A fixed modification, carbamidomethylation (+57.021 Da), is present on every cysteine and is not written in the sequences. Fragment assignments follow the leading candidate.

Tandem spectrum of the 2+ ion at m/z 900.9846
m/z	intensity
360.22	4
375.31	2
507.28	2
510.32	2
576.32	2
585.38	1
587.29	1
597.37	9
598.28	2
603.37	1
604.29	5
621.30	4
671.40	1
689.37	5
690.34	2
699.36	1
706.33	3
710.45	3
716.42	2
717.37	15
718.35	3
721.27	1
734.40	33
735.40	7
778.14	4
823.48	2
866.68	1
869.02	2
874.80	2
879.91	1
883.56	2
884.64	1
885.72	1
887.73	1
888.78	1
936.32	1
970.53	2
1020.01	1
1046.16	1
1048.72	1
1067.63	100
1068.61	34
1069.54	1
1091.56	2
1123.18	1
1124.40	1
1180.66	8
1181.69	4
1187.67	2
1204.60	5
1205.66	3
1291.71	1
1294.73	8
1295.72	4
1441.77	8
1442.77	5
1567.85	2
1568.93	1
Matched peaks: y4 at 510.32, y5 +S at 597.37, y6 +I at 710.45, y9 +PFL at 1067.63, y10 +I at 1180.66, y11 +N at 1294.73, y12 +F at 1441.77, y13 2+ +I at 778.14, b3 +DMI at 360.22, b5 +FN at 621.30, b6 +I at 734.40, b9 +PFL at 1091.56, b10 +I at 1204.60, b11 +S at 1291.71, b13 +YI at 1567.85, b5-NH3 at 604.29, b6-NH3 at 717.37, b10-NH3 at 1187.67, a6 at 706.33, y5 13C at 598.28, b6-NH3 13C at 718.35, b6 13C at 735.40, y9 13C at 1068.61, y10 13C at 1181.69, b10 13C at 1205.66, y11 13C at 1295.72, y12 13C at 1442.77, b13 13C at 1568.93
Suggested sequence: DMIFNIPFLISYISK
Reliability: 0.99
Precursor mass error: +0.8 ppm
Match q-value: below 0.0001

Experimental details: organism=Magallana gigas. The sample: material: gill mitochondria; extract: phosphoprotein-enriched mitochondrial proteins. The peptides result from digestion with trypsin. The fragment scans are low resolution (about ±0.5 m/z).